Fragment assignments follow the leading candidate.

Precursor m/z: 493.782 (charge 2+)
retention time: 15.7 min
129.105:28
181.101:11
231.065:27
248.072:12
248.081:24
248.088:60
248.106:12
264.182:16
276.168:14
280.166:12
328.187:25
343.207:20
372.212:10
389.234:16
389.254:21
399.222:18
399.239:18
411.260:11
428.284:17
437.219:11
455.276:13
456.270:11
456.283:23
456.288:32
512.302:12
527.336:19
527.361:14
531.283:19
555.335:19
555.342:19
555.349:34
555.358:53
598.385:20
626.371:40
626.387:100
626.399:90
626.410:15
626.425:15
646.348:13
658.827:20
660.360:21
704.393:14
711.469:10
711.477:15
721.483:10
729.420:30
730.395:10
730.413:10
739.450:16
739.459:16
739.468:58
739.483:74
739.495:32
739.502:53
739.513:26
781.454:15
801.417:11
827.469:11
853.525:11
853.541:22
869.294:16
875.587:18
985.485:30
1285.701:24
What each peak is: y_2 = 248.088; y_5 = 531.283; b_3 = 343.207; b_4 = 456.283; b_5 = 555.349; b_6 = 626.387; b_7 = 739.468; b_8 = 853.525; y_2-17 = 231.065; y_6-18 = 626.371; b_7-18 = 721.483; a_4 = 428.284; a_5 = 527.361; a_6 = 598.385; a_7 = 711.477; internal VDI = 328.187; internal DIVA = 399.222
Assignment: KVDIVAIND (fairly confident)
Molecular formula: C43H75N11O15
Theoretical neutral mass: 985.5444 Da
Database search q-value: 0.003
Protein match: Glyceraldehyde-3-phosphate dehydrogenase (GAPDH, P04406)
Residues the ladder does not order: K1-D3

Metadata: Taxon: Homo sapiens. Sample details: run type: fraction series; strain: IHW09063; material: HLA-homozygous B lymphoblastoid cells; medium: RPMI with 15% fetal bovine serum and sodium pyruvate; extract: HLA-DQ-bound peptides (SPVL3 antibody affinity eluate); fraction: RP-HPLC fraction 19. Enzyme: none (no digestion step). Spectra from TripleTOF 5600.